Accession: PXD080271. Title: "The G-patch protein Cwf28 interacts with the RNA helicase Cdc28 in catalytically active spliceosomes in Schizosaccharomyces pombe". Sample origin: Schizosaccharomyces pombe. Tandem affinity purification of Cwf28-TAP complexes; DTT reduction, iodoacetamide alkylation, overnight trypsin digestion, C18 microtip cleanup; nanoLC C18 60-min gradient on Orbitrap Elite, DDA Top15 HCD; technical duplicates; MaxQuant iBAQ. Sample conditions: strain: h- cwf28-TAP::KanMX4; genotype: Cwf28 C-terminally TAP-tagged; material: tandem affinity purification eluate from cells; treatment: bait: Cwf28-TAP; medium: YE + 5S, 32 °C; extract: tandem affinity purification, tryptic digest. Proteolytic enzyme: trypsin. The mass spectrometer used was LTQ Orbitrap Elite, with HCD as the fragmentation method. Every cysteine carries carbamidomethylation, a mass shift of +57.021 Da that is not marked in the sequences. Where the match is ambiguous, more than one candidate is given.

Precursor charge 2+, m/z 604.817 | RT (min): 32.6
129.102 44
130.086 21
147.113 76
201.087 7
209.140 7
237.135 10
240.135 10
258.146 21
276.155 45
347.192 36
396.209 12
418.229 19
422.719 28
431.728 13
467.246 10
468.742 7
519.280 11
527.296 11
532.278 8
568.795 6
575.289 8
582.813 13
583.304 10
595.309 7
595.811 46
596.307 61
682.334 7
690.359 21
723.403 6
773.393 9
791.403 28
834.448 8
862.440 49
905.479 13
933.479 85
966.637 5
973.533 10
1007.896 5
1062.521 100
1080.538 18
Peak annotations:
147.113 → y1 +K
276.155 → y2 +E
347.192 → y3 +A
418.229 → y4 +A
519.280 → y5 +T
682.334 → y6 +Y
527.296 → b4
690.359 → b5 +Y
791.403 → b6 +T
396.209 → b6++
862.440 → b7 +A
431.728 → b7++
933.479 → b8 +A
467.246 → b8++
1062.521 → b9 +E
129.102 → y1-H2O
130.086 → y1-NH3
258.146 → y2-H2O
905.479 → y8-H2O
773.393 → b6-H2O
422.719 → b7-H2O++
834.448 → a7
595.811 → precursor-H2O++
596.307 → precursor-NH3++
201.087 → internal AE
Top hit: REQLYTAAEK - possible, 50% / REQIYTAAEK - possible, 50%
Measured neutral mass: 1207.619 Da